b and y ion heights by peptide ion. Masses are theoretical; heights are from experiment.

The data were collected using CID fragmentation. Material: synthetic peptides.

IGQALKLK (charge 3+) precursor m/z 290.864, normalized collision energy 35
1) 572.41:50 (y5)
2) 501.38:30 (y4)
3) 388.29:40 (y3)
4) 379.25:999 (y7^2)
5) 350.74:80 (y6^2)
6) 260.20:30 (y2)
7) 171.11:40 (b2)
8) 147.11:20 (y1)
9) 130.60:10 (y2^2)

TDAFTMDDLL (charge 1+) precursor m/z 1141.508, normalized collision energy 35
1) 1010.41:999 (b9)
2) 925.43:20 (y8)
3) 897.33:230 (b8)
4) 854.40:70 (y7)
5) 782.30:70 (b7)
6) 707.33:70 (y6)
7) 667.28:80 (b6)
8) 606.28:50 (y5)
9) 536.24:20 (b5)
10) 475.24:10 (y4)
11) 435.19:10 (b4)

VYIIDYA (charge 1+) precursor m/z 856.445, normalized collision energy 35
1) 767.40:999 (b6)
2) 604.33:320 (b5)
3) 594.31:90 (y5)
4) 489.31:100 (b4)
5) 481.23:80 (y4)
6) 376.22:130 (b3)
7) 263.14:40 (b2)
8) 253.12:20 (y2)

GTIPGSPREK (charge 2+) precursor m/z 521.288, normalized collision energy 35
1) 895.46:10 (b9)
2) 883.50:30 (y8)
3) 770.42:519 (y7)
4) 673.36:50 (y6)
5) 616.34:30 (y5)
6) 529.31:20 (y4)
7) 513.27:70 (b6)
8) 492.78:10 (y9^2)
9) 442.25:130 (y8^2)
10) 385.71:999 (y7^2)

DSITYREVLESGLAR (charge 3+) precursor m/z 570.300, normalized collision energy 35
1) 1077.56:50 (b9)
2) 964.47:130 (b8)
3) 865.41:60 (b7)
4) 844.49:20 (y8)
5) 797.43:40 (y14^2)
6) 767.89:110 (b14^2)
7) 753.92:380 (y13^2)
8) 745.42:500 (y7)
9) 736.36:20 (b6)
10) 732.37:150 (b13^2)
11) 697.38:999 (y12^2)
12) 675.83:60 (b12^2)
13) 647.32:599 (b11^2)
14) 646.85:140 (y11^2)
15) 632.34:509 (y6)
16) 603.80:310 (b10^2)
17) 580.26:30 (b5)
18) 565.32:50 (y10^2)
19) 539.28:450 (b9^2)
20) 503.29:589 (y5)
21) 487.27:50 (y9^2)
22) 482.74:330 (b8^2)
23) 433.21:40 (b7^2)
24) 422.75:60 (y8^2)
25) 417.20:230 (b4)
26) 416.26:450 (y4)
27) 373.21:150 (y7^2)
28) 368.68:30 (b6^2)
29) 359.24:120 (y3)
30) 316.67:40 (y6^2)
31) 316.15:80 (b3)
32) 252.15:10 (y5^2)
33) 246.16:90 (y2)
34) 203.07:20 (b2)
35) 175.12:40 (y1)

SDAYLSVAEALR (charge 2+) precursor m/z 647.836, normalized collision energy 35
1) 1120.55:90 (b11)
2) 1092.60:80 (y10)
3) 1021.57:100 (y9)
4) 1007.47:90 (b10)
5) 936.43:60 (b9)
6) 858.50:320 (y8)
7) 807.39:120 (b8)
8) 745.42:649 (y7)
9) 736.35:130 (b7)
10) 658.39:180 (y6)
11) 637.28:70 (b6)
12) 604.32:639 (y11^2)
13) 559.32:999 (y5)
14) 550.25:290 (b5)
15) 546.81:180 (y10^2)
16) 511.29:70 (y9^2)
17) 488.28:280 (y4)
18) 437.17:120 (b4)
19) 429.76:50 (y8^2)
20) 359.24:110 (y3)
21) 288.20:70 (y2)
22) 274.10:70 (b3)
23) 203.07:20 (b2)

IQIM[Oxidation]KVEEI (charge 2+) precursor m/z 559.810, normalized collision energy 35
1) 1005.53:20 (y8)
2) 987.52:280 (b8)
3) 877.47:689 (y7)
4) 858.48:350 (b7)
5) 764.39:190 (y6)
6) 729.43:200 (b6)
7) 630.36:50 (b5)
8) 617.35:110 (y5)
9) 503.27:130 (y8^2)
10) 502.27:130 (b4)
11) 494.26:999 (b8^2)
12) 489.26:20 (y4)
13) 439.24:30 (y7^2)
14) 429.74:80 (b7^2)
15) 390.19:60 (y3)
16) 355.23:90 (b3)
17) 261.14:70 (y2)
18) 242.15:340 (b2)

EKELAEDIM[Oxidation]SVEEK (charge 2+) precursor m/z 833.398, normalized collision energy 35
1) 1519.68:120 (b13)
2) 1408.65:320 (y12)
3) 1390.64:200 (b12)
4) 1279.61:440 (y11)
5) 1261.60:200 (b11)
6) 1166.52:839 (y10)
7) 1095.49:559 (y9)
8) 1075.50:120 (b9)
9) 966.44:599 (y8)
10) 928.46:120 (b8)
11) 851.42:320 (y7)
12) 815.38:999 (b7)
13) 768.88:160 (y13^2)
14) 738.33:320 (y6)
15) 704.83:80 (y12^2)
16) 700.35:200 (b6)
17) 591.30:240 (y5)
18) 581.77:40 (b10^2)
19) 571.31:120 (b5)
20) 504.27:80 (y4)
21) 500.27:120 (b4)
22) 483.73:40 (y8^2)
23) 464.73:80 (b8^2)
24) 405.20:120 (y3)
25) 387.19:320 (b3)
26) 276.16:40 (y2)
27) 258.14:120 (b2)

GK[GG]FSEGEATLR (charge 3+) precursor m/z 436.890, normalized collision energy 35
1) 849.37:70 (b7)
2) 775.39:10 (y7)
3) 720.33:60 (b6)
4) 663.31:240 (b5)
5) 646.35:150 (y6)
6) 626.32:10 (y10^2)
7) 589.33:110 (y5)
8) 567.77:30 (b10^2)
9) 534.27:50 (b4)
10) 511.23:90 (b9^2)
11) 505.25:470 (y9^2)
12) 460.29:959 (y4)
13) 447.24:150 (b3)
14) 425.19:999 (b7^2)
15) 389.25:440 (y3)
16) 388.20:20 (y7^2)
17) 360.67:90 (b6^2)
18) 332.16:90 (b5^2)
19) 323.68:270 (y6^2)
20) 300.17:230 (b2)
21) 295.17:20 (y5^2)
22) 288.20:140 (y2)
23) 267.64:20 (b4^2)
24) 230.65:100 (y4^2)
25) 195.13:20 (y3^2)
26) 175.12:50 (y1)

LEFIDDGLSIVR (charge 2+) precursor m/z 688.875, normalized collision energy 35
1) 1263.66:10 (y11)
2) 1202.63:80 (b11)
3) 1134.62:779 (y10)
4) 1103.56:60 (b10)
5) 990.48:100 (b9)
6) 987.55:390 (y9)
7) 903.45:270 (b8)
8) 874.46:999 (y8)
9) 790.36:80 (b7)
10) 759.44:260 (y7)
11) 733.34:120 (b6)
12) 644.41:609 (y6)
13) 632.33:130 (y11^2)
14) 618.31:190 (b5)
15) 587.39:350 (y5)
16) 567.81:689 (y10^2)
17) 503.29:160 (b4)
18) 494.28:30 (y9^2)
19) 474.30:569 (y4)
20) 437.74:10 (y8^2)
21) 390.20:300 (b3)
22) 387.27:160 (y3)
23) 274.19:110 (y2)
24) 243.13:220 (b2)

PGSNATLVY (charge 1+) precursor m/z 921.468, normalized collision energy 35
1) 740.39:999 (b8)
2) 641.33:330 (b7)
3) 528.24:80 (b6)
4) 495.28:10 (y4)
5) 427.19:230 (b5)
6) 356.16:80 (b4)

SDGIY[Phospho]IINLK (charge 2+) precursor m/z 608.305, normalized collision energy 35
1) 1069.50:70 (b9)
2) 1013.54:80 (y8)
3) 956.41:50 (b8)
4) 843.44:999 (y6)
5) 842.37:100 (b7)
6) 729.29:60 (b6)
7) 616.20:30 (b5)
8) 600.41:220 (y5)
9) 564.79:140 (y9^2)
10) 507.28:539 (y8^2)
11) 487.32:120 (y4)
12) 422.22:30 (y6^2)
13) 374.24:150 (y3)
14) 373.17:170 (b4)
15) 300.71:10 (y5^2)
16) 260.09:130 (b3)
17) 203.07:20 (b2)

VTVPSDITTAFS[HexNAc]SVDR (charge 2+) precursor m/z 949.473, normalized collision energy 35
1) 1697.82:40 (y14)
2) 1598.75:220 (y13)
3) 1501.70:10 (y12)
4) 1414.67:30 (y11)
5) 1299.64:110 (y10)
6) 1186.56:300 (y9)
7) 1132.59:110 (b11)
8) 1085.51:150 (y8)
9) 985.52:160 (b10)
10) 984.46:320 (y7)
11) 914.48:140 (b9)
12) 913.43:240 (y6)
13) 849.42:579 (y14^2)
14) 813.44:90 (b8)
15) 799.88:999 (y13^2)
16) 766.36:200 (y5)
17) 712.39:190 (b7)
18) 650.33:20 (y10^2)
19) 599.30:80 (b6)
20) 484.28:20 (b5)
21) 476.25:180 (y4)
22) 389.21:50 (y3)
23) 300.19:70 (b3)
24) 290.15:30 (y2)

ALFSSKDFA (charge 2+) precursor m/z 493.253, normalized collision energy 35
1) 896.45:150 (b8)
2) 801.38:999 (y7)
3) 749.38:90 (b7)
4) 654.31:460 (y6)
5) 634.36:30 (b6)
6) 567.28:180 (y5)
7) 506.26:20 (b5)
8) 480.25:90 (y4)
9) 457.73:50 (y8^2)
10) 448.73:190 (b8^2)
11) 419.23:90 (b4)
12) 401.19:569 (y7^2)
13) 332.20:150 (b3)
14) 237.12:30 (y2)
15) 185.13:290 (b2)